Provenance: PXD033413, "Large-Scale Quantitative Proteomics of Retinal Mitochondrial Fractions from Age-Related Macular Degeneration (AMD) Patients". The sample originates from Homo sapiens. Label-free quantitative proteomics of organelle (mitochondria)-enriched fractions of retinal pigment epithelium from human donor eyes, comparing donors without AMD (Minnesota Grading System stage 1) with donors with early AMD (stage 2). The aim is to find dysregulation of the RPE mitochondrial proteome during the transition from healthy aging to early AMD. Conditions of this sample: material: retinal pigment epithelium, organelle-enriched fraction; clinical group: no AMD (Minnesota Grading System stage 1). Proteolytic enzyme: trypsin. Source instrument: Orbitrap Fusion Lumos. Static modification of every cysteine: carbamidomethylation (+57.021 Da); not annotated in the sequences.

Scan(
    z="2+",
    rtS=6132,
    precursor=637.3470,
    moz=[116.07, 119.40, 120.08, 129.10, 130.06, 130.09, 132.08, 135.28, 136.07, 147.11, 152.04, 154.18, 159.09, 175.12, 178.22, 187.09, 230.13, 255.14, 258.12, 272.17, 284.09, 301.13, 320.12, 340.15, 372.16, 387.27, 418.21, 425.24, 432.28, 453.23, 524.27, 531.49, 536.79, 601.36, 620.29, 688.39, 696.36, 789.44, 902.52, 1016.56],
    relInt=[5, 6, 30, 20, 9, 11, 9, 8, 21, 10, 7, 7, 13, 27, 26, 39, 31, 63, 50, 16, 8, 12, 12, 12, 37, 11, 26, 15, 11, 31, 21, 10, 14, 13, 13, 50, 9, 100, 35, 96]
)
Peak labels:
mz,ion
175.12,y1
387.27,y3
601.36,y5
688.39,y6
789.44,y7
902.52,y8
1016.56,y9
258.12,b2
372.16,b3
230.13,a2
301.13,WN internal
159.09,imm. W
Sequences that fit: {"AWNLTSVDLVR": "near certain"}
PTMs: none
Elemental formula: C57H92N16O17
Calculated mass: 1272.6826 Da
Intensity explained: 50%
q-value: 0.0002